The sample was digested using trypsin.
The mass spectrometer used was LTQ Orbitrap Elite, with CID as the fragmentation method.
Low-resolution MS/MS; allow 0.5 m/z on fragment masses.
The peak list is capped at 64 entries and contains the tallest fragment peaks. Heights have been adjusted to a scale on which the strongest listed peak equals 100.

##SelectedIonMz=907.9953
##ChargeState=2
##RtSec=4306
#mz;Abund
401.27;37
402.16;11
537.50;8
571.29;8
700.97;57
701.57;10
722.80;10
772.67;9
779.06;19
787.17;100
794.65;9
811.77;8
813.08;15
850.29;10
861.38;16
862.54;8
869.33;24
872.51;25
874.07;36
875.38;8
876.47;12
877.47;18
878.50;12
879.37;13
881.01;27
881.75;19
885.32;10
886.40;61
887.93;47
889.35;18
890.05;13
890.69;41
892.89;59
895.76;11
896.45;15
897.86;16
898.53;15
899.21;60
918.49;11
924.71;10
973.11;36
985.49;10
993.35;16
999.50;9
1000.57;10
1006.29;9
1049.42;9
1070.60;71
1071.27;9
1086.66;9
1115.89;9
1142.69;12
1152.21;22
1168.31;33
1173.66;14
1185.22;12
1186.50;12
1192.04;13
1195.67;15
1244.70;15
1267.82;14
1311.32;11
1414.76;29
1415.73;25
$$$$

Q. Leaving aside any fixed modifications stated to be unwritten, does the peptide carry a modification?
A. The answer is no.

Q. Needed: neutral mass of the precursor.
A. M = (m/z − 1.00728) × 2 = 1813.976 Da.

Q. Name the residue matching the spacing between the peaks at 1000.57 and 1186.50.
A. Gap of 185.93 observed, consistent with residue mass 186.08 for tryptophan (W).

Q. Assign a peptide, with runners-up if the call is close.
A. LEGDRASTLGWIDLLR
Est. probability: 99%

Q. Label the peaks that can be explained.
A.
- y14 2+, 787.17
- parent-H2O 2+, 899.21
- y12 2+, 700.97
- y3, 401.27
- b13, 1414.76
- y7, 872.51
- b13 isotope, 1415.73
- y11, 1244.70
- y10, 1173.66
- b11, 1186.50
- y3 isotope, 402.16
- b10, 1000.57
- y8, 985.49
- y9, 1086.66
- b5, 571.29

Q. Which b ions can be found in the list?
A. b5, b10, b11 and b13.

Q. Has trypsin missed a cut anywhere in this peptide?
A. It contains 1, located after R5.

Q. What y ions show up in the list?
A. y3, y7, y8, y9, y10, y11, y12 and y14.